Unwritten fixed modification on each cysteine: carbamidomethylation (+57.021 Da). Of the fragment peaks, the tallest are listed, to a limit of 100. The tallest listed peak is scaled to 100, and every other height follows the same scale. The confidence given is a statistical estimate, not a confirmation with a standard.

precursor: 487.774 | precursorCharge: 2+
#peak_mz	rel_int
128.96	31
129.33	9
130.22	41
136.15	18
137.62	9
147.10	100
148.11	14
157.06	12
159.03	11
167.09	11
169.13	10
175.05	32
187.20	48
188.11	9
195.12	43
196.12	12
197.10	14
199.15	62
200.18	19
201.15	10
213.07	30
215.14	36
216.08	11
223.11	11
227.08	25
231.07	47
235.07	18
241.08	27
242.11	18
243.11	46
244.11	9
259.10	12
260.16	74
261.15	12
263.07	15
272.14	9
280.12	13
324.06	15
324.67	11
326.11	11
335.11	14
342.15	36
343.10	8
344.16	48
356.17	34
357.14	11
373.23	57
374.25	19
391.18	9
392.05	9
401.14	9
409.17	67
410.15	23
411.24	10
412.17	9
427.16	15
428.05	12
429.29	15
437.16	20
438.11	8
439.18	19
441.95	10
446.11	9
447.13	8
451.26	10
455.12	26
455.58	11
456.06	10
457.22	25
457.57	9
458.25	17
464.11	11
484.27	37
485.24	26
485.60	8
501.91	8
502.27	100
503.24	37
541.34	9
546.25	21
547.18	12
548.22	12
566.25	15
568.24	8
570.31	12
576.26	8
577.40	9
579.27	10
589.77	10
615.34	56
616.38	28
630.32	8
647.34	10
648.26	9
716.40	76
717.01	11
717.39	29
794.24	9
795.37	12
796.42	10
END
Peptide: EETLELLK
Confidence: secure
Not ruled out: -
PTMs: none
Elemental formula: C43H75N9O16
Calculated mass: 973.5332 Da
Bond coverage: 6 of 7
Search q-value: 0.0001
Source protein: Gamma-glutamyl phosphate reductase (proA, Q112S1)
Location: 185-192
Protein's organism: Trichodesmium erythraeum
Observed mass: 973.533 Da
Ions assigned:
y1: 147.10
y2: 260.16
y3: 373.23
y4: 502.27
y5: 615.34
y6: 716.40
b2: 259.10
b2-H2O: 241.08
b3-H2O: 342.15
a2: 231.07
y3 M+1: 374.25
y4 M+1: 503.24
y5 M+1: 616.38

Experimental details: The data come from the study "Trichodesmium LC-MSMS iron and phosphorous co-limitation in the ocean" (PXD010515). Material from Trichodesmium erythraeum IMS101 was analysed. The sample: strain: IMS101. Proteins were cut into peptides with trypsin. Acquired on Orbitrap Fusion. Expect fragment mass errors of up to 0.5 m/z.